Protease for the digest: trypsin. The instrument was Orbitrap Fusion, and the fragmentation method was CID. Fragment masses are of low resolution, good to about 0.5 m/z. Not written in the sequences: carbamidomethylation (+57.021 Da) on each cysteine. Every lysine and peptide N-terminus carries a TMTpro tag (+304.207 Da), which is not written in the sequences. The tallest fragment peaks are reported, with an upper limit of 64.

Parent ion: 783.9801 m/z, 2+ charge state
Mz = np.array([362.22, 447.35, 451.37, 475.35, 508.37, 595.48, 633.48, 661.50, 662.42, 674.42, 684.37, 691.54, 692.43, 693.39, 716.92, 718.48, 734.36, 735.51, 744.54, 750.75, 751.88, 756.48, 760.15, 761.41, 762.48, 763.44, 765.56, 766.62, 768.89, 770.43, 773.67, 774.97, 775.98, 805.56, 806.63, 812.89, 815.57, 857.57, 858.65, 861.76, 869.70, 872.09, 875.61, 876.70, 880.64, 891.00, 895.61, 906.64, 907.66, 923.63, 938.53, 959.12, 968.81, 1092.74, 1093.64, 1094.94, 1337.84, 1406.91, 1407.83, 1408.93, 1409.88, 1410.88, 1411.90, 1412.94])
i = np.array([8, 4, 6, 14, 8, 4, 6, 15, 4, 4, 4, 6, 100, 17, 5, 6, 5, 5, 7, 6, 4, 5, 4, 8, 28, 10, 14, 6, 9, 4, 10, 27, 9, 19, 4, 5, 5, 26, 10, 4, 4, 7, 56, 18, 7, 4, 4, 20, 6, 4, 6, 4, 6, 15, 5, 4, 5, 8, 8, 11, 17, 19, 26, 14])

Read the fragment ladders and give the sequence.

A neutral mass of 1565.946 Da follows from the precursor at m/z 783.9801 with charge 2+.

Start at 19.018 (water plus a proton) and follow the y series from the C-terminus:
y1 451.37: +432.35 = K(+304.21)
y2 508.37: +57.00 = G
y3 595.48: +87.11 = S
y4 692.43: +96.95 = P
y5 805.56: +113.13 = L/I
y6 906.64: +101.08 = T
y7 1092.74: +186.10 = W
Intact peptide (MH+) less the final y ion: 474.21 = a gap that may be A + V, or G + L/I, after taking off the terminal +304.21 (this step gives no order)

b series, N-terminal end first, starting from the mass of a proton (1.007):
b1 362.22: +361.21 = G with the terminal +304.21
b2 475.35: +113.13 = L/I
b3 661.50: +186.15 = W
b4 762.48: +100.98 = T
b5 875.61: +113.13 = L/I

Match = GLWTLPSGK, mass (calc.) = 1565.943 Da. The steps do not tell L from I, so the letters chosen there are not shown by the ladders.

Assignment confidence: very high
Fragment assignments: 451.37 = y1; 508.37 = y2; 595.48 = y3; 692.43 = y4; 805.56 = y5; 906.64 = y6; 1092.74 = y7; 362.22 = b1; 475.35 = b2; 661.50 = b3; 762.48 = b4; 875.61 = b5; 674.42 = y4-H2O; 744.54 = b4-H2O; 857.57 = b5-H2O; 447.35 = a2; 633.48 = a3; 774.97 = precursor-H2O²⁺; 662.42 = b3 13C; 693.39 = y4 13C; 763.44 = b4 13C; 806.63 = y5 13C; 858.65 = b5-H2O 13C; 876.70 = b5 13C; 907.66 = y6 13C; 1093.64 = y7 13C